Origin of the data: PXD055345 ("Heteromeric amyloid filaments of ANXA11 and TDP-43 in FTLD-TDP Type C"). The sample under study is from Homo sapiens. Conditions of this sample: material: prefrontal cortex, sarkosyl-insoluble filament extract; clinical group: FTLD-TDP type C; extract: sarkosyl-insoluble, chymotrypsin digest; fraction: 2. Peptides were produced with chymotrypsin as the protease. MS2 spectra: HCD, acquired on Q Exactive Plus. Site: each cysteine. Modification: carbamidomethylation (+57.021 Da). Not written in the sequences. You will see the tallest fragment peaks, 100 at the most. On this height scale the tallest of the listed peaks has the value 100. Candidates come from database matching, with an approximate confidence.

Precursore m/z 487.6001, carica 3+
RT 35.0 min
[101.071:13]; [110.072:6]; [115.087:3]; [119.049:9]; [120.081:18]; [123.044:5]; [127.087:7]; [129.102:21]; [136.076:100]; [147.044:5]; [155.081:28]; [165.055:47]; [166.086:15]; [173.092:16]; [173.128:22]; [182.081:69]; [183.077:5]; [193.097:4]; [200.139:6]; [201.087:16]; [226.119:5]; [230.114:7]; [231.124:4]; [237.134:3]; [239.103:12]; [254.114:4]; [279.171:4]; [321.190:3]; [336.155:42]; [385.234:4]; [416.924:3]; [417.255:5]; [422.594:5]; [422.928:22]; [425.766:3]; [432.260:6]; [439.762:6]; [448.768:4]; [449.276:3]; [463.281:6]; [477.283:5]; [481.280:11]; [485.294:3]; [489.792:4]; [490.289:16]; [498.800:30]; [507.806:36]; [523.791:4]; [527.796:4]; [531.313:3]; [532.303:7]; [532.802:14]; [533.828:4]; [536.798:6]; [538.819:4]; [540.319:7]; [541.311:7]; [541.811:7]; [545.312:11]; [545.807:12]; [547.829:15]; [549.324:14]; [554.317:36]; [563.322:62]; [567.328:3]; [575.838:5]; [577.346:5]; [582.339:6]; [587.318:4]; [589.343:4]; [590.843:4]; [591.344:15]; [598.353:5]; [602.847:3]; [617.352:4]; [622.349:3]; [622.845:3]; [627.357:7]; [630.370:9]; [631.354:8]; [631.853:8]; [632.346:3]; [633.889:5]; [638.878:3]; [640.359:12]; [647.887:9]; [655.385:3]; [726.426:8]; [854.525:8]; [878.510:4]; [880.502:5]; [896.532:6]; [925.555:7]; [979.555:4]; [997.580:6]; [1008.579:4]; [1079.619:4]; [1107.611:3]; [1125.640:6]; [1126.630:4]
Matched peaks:
- y1, 182.081
- y2, 239.103
- y3, 336.155
- b2, 201.087
- b6, 655.385
- b8, 896.532
- b8++, 448.768
- b9, 997.580
- b10, 1125.640
- b10++, 563.322
- b12++, 640.359
- y11-NH3++, 622.349
- b2-H2O, 183.077
- b3-H2O, 254.114
- b5-H2O, 481.280
- b8-H2O++, 439.762
- b9-H2O++, 490.289
- b10-H2O++, 554.317
- b11-H2O++, 602.847
- b12-H2O++, 631.354
- a2, 173.092
- int(PG-CO), 127.087
- int(PG), 155.081
- int(AK), 200.139
- int(QP), 226.119
- int(QT), 230.114
- Q immonium, 101.071
- Y immonium, 136.076
- y11-NH3++ isotope, 622.845
- b12-H2O++ isotope, 631.853
Peptide: EAAKVRIQTQPGY
Probability: 0.99
Also possible: nothing close
PTMs: none
Mass error: +0.1 ppm
Cleavages seen: 7 of 12
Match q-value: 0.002
Protein: Solute carrier family 25 member 3 (SLC25A3, Q00325)
Location: 184-196
Protein's organism: Homo sapiens
Observed mass: 1459.778 Da
Order not shown by the fragments: E1-A2, A3-R6, I7-Q8